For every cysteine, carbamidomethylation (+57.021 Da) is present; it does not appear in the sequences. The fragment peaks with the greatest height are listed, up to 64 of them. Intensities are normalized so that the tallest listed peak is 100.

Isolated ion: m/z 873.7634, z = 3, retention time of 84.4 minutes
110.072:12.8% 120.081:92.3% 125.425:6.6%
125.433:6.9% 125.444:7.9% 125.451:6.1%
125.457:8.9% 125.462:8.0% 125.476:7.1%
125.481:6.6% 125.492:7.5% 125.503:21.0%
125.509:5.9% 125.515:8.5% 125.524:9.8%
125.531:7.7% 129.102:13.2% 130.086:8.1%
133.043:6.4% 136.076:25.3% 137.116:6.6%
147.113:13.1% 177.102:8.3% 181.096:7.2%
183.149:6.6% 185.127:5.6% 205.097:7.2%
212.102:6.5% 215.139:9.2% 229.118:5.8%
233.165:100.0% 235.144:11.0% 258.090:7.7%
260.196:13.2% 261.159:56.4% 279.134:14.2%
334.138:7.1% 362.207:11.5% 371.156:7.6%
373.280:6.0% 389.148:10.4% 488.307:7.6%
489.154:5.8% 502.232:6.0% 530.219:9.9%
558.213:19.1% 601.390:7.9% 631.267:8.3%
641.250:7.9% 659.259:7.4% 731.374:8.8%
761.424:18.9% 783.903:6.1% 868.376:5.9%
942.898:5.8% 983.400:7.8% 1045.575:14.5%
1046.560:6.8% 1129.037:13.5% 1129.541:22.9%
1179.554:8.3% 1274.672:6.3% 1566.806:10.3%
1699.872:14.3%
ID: FLTPCYHPNVDTQGNICLDILK isolated at M+1
How sure: 90%
PTMs: only the fixed ones | Formula: C116H180N30O35S2 | Calculated mass: 2617.2669 Da | Explained intensity: 65% | Protein match: Ubiquitin-conjugating enzyme E2 C (UBE2C, O00762) | Location: 98-119 | Order taken from the database: F1-L2, P4-H7, P8-D11, T12-Q13, G14-I16
Peak identities: imm(H) = 110.072; imm(F) = 120.081; y1-H2O = 129.102; y1-NH3 = 130.086; imm(C(cam)) = 133.043; imm(Y) = 136.076; y1 = 147.113; internal PN = 212.102; internal LT = 215.139; internal LD = 229.118; a2 = 233.165; internal PC = 258.090; y2 = 260.196; b2 = 261.159; b3 = 362.207; y3 = 373.280; internal CLD = 389.148; y4 = 488.307; internal ICLD = 502.232; internal PCYH = 558.213; y5 = 601.390; y6 = 761.424; y9 = 1045.575; y19++ = 1129.037; y19++ M+1 = 1129.541; y20++ = 1179.554; y11 = 1274.672; y15 = 1699.872

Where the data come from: This one is from Homo sapiens. Sample details: material: Burkitt lymphoma cells; extract: whole proteome; method: Q Exactive LC-MS/MS. Proteolysis: trypsin. MS2 fragmentation method: HCD.